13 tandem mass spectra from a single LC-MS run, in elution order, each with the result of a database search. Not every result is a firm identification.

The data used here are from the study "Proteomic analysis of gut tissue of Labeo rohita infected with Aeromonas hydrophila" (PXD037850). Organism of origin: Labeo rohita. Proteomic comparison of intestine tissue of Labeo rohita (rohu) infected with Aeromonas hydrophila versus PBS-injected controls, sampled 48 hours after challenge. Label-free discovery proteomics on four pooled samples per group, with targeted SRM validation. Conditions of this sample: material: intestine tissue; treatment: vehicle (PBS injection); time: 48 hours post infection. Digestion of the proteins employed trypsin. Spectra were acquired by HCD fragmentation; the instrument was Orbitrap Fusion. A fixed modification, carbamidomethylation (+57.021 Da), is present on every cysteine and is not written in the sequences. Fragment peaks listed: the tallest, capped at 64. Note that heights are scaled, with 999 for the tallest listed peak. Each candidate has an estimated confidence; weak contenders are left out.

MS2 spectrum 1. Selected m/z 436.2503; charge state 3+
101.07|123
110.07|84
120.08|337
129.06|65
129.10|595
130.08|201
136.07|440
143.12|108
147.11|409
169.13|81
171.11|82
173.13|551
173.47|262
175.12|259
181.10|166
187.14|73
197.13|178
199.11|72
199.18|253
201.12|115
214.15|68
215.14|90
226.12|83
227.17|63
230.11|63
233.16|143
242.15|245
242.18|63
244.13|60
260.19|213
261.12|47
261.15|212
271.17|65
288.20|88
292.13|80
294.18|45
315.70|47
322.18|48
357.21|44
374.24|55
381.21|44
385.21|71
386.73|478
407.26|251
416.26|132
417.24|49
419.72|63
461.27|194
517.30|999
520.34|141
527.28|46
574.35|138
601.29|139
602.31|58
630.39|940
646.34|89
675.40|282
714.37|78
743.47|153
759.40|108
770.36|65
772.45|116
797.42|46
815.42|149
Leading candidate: IKDSTNQLFLK
Conf.: near certain
Alternatives: none in contention
Molecular formula: C59H99N15O18; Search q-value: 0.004; Measured neutral mass: 1305.729 Da; Residues whose order the peaks leave open: I1-K2, S4-Q7
Peak annotations: 129.10 = y1-H2O; 147.11 = y1; 120.08 = immonium F; 407.26 = y3; 260.19 = y2; 130.08 = y1-NH3; 520.34 = y4; 101.07 = immonium Q; 770.36 = b7-NH3; 242.18 = b2; 357.21 = b3

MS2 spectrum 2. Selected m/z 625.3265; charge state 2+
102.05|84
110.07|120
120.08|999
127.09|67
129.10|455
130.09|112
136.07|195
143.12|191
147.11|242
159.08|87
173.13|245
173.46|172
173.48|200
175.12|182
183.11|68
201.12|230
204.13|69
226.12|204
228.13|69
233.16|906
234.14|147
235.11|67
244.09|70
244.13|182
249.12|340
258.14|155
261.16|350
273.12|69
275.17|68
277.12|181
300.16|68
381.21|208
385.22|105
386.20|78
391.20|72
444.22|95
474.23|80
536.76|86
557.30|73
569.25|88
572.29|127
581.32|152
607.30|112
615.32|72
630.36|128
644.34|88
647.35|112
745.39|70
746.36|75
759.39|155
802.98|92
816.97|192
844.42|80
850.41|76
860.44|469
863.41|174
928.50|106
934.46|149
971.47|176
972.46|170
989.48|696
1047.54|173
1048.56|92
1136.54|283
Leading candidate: IFETENLQQK
Conf.: near certain
Alternatives: none in contention
Molecular formula: C55H88N14O19; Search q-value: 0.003; Measured neutral mass: 1248.638 Da; Residues whose order the peaks leave open: N6-Q8
Peak annotations: 120.08 = immonium F; 233.16 = a2; 989.48 = y8; 860.44 = y7; 129.10 = y1-H2O; 261.16 = b2; 249.12 = internal FE-CO; 1136.54 = y9; 147.11 = y1; 277.12 = internal FE; 971.47 = y8-H2O; 972.46 = y8-NH3; 258.14 = y2-NH3; 759.39 = y6; 630.36 = y5; 130.09 = y1-NH3; 385.22 = y3-H2O; 102.05 = immonium E; 386.20 = y3-NH3; 244.09 = internal EN; 228.13 = internal NL; 275.17 = y2

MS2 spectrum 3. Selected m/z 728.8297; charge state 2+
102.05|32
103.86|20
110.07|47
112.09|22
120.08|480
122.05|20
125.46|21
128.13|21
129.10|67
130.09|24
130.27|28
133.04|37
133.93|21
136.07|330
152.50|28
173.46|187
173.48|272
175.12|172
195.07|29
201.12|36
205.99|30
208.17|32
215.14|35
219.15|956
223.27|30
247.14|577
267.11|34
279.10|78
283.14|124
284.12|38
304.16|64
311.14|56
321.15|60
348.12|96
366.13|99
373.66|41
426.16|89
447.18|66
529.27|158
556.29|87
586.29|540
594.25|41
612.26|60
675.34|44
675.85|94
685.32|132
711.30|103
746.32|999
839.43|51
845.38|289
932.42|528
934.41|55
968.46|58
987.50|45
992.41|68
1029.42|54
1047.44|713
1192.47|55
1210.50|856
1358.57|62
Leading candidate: VFYDSVCGPQER
Conf.: near certain
Alternatives: none in contention
Molecular formula: C63H93N17O21S; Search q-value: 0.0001; Measured neutral mass: 1455.645 Da; Residues whose order the peaks leave open: V1-F2, P9-Q10
Peak annotations: 746.32 = y6; 219.15 = a2; 1210.50 = y10; 1047.44 = y9; 247.14 = b2; 586.29 = y5; 932.42 = y8; 120.08 = immonium F; 136.07 = immonium Y; 845.38 = y7; 175.12 = y1; 529.27 = y4; 283.14 = internal FY-CO; 366.13 = internal YDS; 348.12 = internal YDS-H2O; 426.16 = internal FYD; 279.10 = internal YD; 304.16 = y2; 612.26 = b5; 311.14 = internal FY; 1029.42 = y9-H2O; 594.25 = b5-H2O; 373.66 = y6++; 133.04 = immonium C(cam); 102.05 = immonium E; 112.09 = immonium R-NH3

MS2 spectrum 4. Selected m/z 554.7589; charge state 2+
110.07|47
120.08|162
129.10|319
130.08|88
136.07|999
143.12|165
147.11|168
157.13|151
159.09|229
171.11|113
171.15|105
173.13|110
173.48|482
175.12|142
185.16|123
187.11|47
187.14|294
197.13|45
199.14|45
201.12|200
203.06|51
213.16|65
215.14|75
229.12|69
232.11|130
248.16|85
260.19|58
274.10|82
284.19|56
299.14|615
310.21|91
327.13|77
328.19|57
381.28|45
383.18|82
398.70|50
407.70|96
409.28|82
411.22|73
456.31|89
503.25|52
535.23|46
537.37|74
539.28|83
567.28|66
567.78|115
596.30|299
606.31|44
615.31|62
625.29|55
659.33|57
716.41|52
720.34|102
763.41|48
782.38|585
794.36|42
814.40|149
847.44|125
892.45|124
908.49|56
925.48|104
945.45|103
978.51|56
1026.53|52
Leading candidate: YYWGGAYTK
Conf.: near certain
Alternatives: none in contention
Molecular formula: C55H69N11O14; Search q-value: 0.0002; Measured neutral mass: 1107.503 Da; Residues whose order the peaks leave open: G5-A6
Peak annotations: 136.07 = immonium Y; 299.14 = a2; 782.38 = y7; 129.10 = y1-H2O; 596.30 = y6; 159.09 = immonium W; 147.11 = y1; 945.45 = y8; 130.08 = y1-NH3; 248.16 = y2; 539.28 = y5; 383.18 = y7-NH3++; 327.13 = b2; 411.22 = y3

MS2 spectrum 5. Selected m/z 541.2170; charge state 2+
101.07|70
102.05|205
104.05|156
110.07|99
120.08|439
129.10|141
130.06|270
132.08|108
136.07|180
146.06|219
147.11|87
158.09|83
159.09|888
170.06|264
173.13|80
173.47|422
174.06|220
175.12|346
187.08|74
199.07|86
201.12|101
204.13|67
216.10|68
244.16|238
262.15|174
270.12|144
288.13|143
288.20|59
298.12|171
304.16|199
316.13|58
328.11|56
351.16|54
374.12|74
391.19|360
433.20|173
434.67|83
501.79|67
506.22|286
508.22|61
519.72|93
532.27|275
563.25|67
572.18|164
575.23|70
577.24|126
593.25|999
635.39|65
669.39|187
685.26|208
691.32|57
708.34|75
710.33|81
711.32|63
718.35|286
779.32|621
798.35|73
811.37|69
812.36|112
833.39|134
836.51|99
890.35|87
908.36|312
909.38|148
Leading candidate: (+42.01)-MEWSDSER
Conf.: near certain
Alternatives: none in contention
Molecular formula: C44H64N12O18S; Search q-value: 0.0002; Measured neutral mass: 1080.419 Da; Residues whose order the peaks leave open: none
Peak annotations: 593.25 = y5; 159.09 = immonium W; 779.32 = y6; 391.19 = y3; 175.12 = y1; 908.36 = y7; 506.22 = y4; 174.06 = b1; 146.06 = a1; 102.05 = immonium E; 304.16 = y2; 298.12 = internal EW-H2O; 104.05 = immonium M; 288.13 = internal EW-CO; 890.35 = y7-H2O; 158.09 = y1-NH3; 575.23 = y5-H2O; 316.13 = internal EW
Likely interfering peptide: GHGAGGASIVTFWDSR, 3+, precursor 539.93. Ions: 262.15 = y2; 508.22 = b7; 563.25 = y4; 708.34 = b9; 811.37 = y6

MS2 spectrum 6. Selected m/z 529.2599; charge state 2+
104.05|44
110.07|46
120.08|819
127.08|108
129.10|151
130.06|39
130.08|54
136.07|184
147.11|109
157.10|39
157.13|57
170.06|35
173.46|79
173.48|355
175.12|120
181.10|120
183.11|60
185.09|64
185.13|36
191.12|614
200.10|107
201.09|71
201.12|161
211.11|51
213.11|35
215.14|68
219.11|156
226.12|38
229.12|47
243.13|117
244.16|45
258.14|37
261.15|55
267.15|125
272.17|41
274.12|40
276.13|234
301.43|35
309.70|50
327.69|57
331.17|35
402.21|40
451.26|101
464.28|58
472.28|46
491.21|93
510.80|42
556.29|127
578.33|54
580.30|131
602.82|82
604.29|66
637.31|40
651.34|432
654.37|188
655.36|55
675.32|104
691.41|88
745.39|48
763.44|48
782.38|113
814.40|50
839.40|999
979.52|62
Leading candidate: AFGMAEYLR
Conf.: near certain
Alternatives: none in contention
Molecular formula: C48H72N12O13S; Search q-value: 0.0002; Measured neutral mass: 1056.505 Da; Residues whose order the peaks leave open: A1-F2, Y7-L8
Peak annotations: 839.40 = y7; 120.08 = immonium F; 191.12 = a2; 651.34 = y5; 276.13 = b3; 136.07 = immonium Y; 219.11 = b2; 580.30 = y4; 175.12 = y1; 782.38 = y6; 451.26 = y3; 201.09 = internal AE; 104.05 = immonium M

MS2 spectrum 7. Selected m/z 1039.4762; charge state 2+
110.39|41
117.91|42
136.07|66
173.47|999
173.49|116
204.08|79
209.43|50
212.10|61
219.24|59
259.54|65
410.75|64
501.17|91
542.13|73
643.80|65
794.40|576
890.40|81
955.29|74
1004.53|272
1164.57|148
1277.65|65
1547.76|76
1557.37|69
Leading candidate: GWGPNCELCPLPGTTQYK
Conf.: toss-up
Alternatives: none in contention
Measured neutral mass: 2076.938 Da
Peak annotations: 794.40 = y7; 1004.53 = y9; 1164.57 = y10; 136.07 = immonium Y; 1277.65 = y11

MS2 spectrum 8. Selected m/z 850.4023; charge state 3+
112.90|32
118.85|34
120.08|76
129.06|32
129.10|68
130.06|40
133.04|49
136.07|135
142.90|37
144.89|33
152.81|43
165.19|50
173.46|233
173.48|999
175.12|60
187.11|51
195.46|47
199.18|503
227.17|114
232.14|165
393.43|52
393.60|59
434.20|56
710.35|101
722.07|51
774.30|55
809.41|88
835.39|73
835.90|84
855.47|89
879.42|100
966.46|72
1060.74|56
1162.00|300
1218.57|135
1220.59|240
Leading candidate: IIGGYECSPHSQPWQVYLSDGR
Conf.: very likely
Alternatives: none in contention
Molecular formula: C113H165N31O35S; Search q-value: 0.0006; Measured neutral mass: 2548.185 Da; Residues whose order the peaks leave open: G3-S8, P9-Q12, P13-Q15, Y17-L18, S19-D20
Peak annotations: 199.18 = a2; 1162.00 = y20++; 1220.59 = y10; 232.14 = y2; 136.07 = immonium Y; 227.17 = b2; 710.35 = y6; 809.41 = y7; 835.39 = y14++; 175.12 = y1; 434.20 = y4; 133.04 = immonium C(cam)

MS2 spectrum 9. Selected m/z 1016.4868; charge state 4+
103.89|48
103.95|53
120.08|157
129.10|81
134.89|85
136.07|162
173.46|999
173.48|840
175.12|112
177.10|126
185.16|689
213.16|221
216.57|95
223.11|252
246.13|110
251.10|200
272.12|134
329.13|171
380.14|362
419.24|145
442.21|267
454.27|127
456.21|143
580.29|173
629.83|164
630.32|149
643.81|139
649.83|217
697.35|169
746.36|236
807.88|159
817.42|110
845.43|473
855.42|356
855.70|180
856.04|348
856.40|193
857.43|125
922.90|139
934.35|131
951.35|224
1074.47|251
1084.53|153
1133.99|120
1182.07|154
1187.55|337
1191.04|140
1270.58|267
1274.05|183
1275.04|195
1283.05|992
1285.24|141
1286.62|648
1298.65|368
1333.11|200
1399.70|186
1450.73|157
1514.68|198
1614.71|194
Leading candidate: VLPACLPEKDYIVPSNTECYVTGWGETQGTGGEGHLK
Conf.: very likely
Alternatives: none in contention
Molecular formula: C178H272N46O59S2; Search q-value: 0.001; Measured neutral mass: 4061.918 Da; Residues whose order the peaks leave open: V1-L2, P3-Y11, P14-N16, T17-V21, T22-W24, G25-E26, T27-Q28, G29-T30, G31-E33, G34-K37
Peak annotations: 1283.05 = y24++; 185.16 = a2; 1286.62 = b11; 855.42 = y9; 1270.58 = y13; 442.21 = internal LPAC; 1074.47 = y20-H2O++; 746.36 = internal PEKDYI; 213.16 = b2; 1614.71 = y16; 1399.70 = b12; 1274.05 = y24-H2O++; 855.70 = y24+++; 329.13 = internal PAC; 697.35 = y7; 136.07 = immonium Y; 807.88 = y16++; 1084.53 = y11; 643.81 = b11++; 454.27 = y4; 1133.99 = y21++; 129.10 = y1-H2O

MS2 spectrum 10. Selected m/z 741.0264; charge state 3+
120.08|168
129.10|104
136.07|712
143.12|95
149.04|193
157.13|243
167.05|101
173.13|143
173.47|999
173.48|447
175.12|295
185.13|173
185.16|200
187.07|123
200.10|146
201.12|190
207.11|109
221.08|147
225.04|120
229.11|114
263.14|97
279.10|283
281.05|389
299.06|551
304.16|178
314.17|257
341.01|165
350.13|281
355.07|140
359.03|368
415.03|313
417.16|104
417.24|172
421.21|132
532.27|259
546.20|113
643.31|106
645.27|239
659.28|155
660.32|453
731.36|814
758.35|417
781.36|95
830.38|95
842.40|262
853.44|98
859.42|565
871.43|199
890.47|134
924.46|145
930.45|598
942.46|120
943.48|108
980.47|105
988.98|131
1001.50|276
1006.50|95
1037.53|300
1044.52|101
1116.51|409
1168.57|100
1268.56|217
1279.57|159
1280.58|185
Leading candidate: ISEEAEVLAYDAAQAQDIER
Conf.: near certain
Alternatives: none in contention
Molecular formula: C94H149N25O37; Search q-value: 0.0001; Measured neutral mass: 2220.057 Da; Residues whose order the peaks leave open: I1-S2, E3-E6
Peak annotations: 731.36 = y6; 136.07 = immonium Y; 930.45 = y8; 859.42 = y7; 660.32 = y5; 758.35 = b7; 1116.51 = y10; 175.12 = y1; 279.10 = internal YD; 350.13 = internal AYD; 1001.50 = y9; 842.40 = y7-NH3; 532.27 = y4; 157.13 = internal LA-CO; 871.43 = b8; 201.12 = b2; 1280.58 = y11 isotope; 304.16 = y2; 185.13 = internal LA; 417.24 = y3; 1279.57 = y11; 659.28 = b6; 200.10 = internal AQ; 924.46 = b9-H2O; 173.13 = a2; 421.21 = y7-H2O++; 187.07 = internal DA; 942.46 = b9; 229.11 = internal EV

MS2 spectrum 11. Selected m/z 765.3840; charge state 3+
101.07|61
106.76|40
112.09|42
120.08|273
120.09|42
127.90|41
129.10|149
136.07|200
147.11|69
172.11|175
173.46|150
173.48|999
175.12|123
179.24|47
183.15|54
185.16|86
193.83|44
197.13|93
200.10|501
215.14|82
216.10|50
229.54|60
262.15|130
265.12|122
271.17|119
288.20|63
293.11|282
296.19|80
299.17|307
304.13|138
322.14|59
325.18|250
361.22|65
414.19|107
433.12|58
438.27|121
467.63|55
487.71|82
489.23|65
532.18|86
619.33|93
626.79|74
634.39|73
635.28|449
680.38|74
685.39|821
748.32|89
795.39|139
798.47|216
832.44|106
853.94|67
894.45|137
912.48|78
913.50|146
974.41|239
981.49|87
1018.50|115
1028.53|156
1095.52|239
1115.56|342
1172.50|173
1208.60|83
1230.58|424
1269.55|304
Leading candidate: YEVPVPLNLPPTPETDENNR
Conf.: very likely
Alternatives: none in contention
Molecular formula: C101H156N26O35; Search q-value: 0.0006; Measured neutral mass: 2293.130 Da; Residues whose order the peaks leave open: Y1-E2, V3-P4, V5-N8, P11-T12, P13-E14, T15-N19
Peak annotations: 635.28 = y11++; 1269.55 = y11; 293.11 = b2; 325.18 = internal PLN; 974.41 = y8; 136.07 = immonium Y; 1172.50 = y10; 175.12 = y1; 265.12 = a2; 438.27 = internal PLNL; 748.32 = y6; 487.71 = y8++; 296.19 = internal VPV; 912.48 = b8; 634.39 = internal PVPLNL; 489.23 = b4; 112.09 = immonium R-NH3

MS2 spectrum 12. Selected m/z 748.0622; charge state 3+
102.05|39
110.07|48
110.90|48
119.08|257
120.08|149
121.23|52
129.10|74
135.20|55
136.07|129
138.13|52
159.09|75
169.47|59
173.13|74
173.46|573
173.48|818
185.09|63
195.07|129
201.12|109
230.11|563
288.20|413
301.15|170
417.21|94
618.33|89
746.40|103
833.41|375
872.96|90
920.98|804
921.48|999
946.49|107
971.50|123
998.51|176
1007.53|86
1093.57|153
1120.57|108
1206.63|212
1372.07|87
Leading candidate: TQATPPGFHVIFLPFADDIR
Conf.: very likely
Alternatives: none in contention
Molecular formula: C106H156N26O28; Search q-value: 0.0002; Measured neutral mass: 2241.165 Da; Residues whose order the peaks leave open: T1-Q2, P5-V10, P14-D18, I19-R20
Peak annotations: 921.48 = y16++ isotope; 920.98 = y16++; 230.11 = b2; 288.20 = y2; 833.41 = y7; 1206.63 = y10; 998.51 = y18-NH3++; 301.15 = b3; 1093.57 = y9; 120.08 = immonium F; 971.50 = y17++; 946.49 = y8; 417.21 = y7++; 110.07 = immonium H

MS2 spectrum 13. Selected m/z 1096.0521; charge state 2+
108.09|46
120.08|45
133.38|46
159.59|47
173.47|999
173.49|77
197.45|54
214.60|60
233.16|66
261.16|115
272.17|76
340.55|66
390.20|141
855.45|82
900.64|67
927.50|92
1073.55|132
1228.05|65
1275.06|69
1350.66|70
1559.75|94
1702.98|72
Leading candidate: LFELEEEDLFADIQNLPR
Conf.: very likely
Alternatives: none in contention
Molecular formula: C99H151N23O33; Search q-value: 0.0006; Measured neutral mass: 2190.090 Da; Residues whose order the peaks leave open: L1-F2, L4-E5, E6-L9, F10-A11, D12-L16, P17-R18
Peak annotations: 390.20 = b3; 1073.55 = y9; 261.16 = b2; 1559.75 = y13; 855.45 = y7; 272.17 = y2; 233.16 = a2; 120.08 = immonium F